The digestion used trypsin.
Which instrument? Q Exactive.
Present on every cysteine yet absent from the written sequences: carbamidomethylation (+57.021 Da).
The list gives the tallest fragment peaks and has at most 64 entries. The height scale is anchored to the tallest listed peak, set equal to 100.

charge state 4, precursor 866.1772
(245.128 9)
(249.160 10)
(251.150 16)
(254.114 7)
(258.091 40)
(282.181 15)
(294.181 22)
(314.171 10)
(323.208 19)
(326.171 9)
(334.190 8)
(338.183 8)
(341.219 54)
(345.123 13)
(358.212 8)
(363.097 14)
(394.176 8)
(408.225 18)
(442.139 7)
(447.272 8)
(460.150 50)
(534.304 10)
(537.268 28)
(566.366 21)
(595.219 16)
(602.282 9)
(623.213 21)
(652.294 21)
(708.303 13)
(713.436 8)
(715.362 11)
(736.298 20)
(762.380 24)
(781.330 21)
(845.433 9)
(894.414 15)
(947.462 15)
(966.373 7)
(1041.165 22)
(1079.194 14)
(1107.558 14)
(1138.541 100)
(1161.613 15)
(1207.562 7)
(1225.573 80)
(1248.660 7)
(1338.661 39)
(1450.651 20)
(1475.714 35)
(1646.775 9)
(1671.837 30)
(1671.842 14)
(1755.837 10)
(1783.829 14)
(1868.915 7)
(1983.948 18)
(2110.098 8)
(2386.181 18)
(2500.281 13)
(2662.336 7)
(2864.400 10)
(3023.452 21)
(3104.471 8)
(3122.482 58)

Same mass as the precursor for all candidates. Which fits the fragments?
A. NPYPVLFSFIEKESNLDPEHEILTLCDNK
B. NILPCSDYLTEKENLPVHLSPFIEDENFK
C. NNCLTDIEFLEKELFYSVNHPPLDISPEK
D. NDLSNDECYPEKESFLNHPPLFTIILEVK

B. Series b and y, matched ions: 0 for A, 17 for B, 0 for C and 0 for D.

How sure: very strong
Interpreted peaks:
294.181 y2
408.225 y3
537.268 y4
652.294 y5
781.330 y6
894.414 y7
1138.541 y9
1225.573 y10
1338.661 y11
1475.714 y12
1671.837 y14
762.380 y19^3+
2386.181 y20
2662.336 y22
2864.400 y24
1041.165 y26^3+
341.219 b3
1207.562 y10-18
3104.471 y26-17
323.208 b3-18
245.128 PF internal
251.150 HL internal
258.091 PC internal
334.190 PVH internal
338.183 HLS internal
345.123 PCS internal
358.212 PFI internal
363.097 CSD internal
447.272 LPVH internal
460.150 PCSD internal
534.304 PVHLS internal
602.282 PFIED internal
623.213 PCSDY internal
736.298 PCSDYL internal